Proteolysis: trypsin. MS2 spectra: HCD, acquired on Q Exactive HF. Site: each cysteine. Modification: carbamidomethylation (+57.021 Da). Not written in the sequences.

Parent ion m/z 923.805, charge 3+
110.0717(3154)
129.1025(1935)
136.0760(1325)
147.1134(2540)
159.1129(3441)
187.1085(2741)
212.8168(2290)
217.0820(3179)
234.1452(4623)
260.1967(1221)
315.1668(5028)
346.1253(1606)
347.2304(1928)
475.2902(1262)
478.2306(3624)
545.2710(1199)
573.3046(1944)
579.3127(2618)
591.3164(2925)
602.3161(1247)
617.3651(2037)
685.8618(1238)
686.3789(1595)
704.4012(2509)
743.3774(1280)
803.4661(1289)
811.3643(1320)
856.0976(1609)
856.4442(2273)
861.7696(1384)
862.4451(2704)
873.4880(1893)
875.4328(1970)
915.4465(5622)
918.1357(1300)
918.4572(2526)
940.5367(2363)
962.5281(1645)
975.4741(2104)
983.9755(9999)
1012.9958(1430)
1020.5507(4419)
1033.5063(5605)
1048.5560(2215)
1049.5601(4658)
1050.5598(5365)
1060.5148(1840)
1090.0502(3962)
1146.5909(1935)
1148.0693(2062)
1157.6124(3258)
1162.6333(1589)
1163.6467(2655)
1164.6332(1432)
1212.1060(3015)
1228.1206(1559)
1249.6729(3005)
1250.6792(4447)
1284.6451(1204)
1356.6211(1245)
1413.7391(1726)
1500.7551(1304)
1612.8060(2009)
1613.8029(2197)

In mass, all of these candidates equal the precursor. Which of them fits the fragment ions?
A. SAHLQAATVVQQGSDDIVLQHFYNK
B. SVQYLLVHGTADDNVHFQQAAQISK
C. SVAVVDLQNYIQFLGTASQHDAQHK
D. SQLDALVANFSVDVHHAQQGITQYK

B; SVQYLLVHGTADDNVHFQQAAQISK. Matched fragment ions of the b and y series: 2 for A, 29 for B, 2 for C and 2 for D.

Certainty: very high
Interpreted peaks: 110.0717 imm H, 129.1025 y1-H2O, 136.0760 imm Y, 147.1134 y1, 159.1129 a2, 187.1085 b2, 234.1452 y2, 315.1668 b3, 347.2304 y3, 475.2902 y4, 478.2306 b4, 573.3046 b5-H2O, 579.3127 y10++, 591.3164 b5, 617.3651 y6, 685.8618 y12++, 704.4012 b6, 743.3774 y13++, 803.4661 b7, 856.4442 y8-NH3, 861.7696 y23+++, 873.4880 y8, 875.4328 b16++, 915.4465 y17++, 918.1357 parent-NH3+++, 940.5367 b8, 975.4741 y18-NH3++, 983.9755 y18++, 1012.9958 b18++, 1020.5507 y9, 1033.5063 y19++, 1090.0502 y20++, 1146.5909 y21++, 1148.0693 b21++, 1157.6124 y10, 1212.1060 b22++, 1228.1206 y22++, 1612.8060 b15, 1613.8029 b15 isotope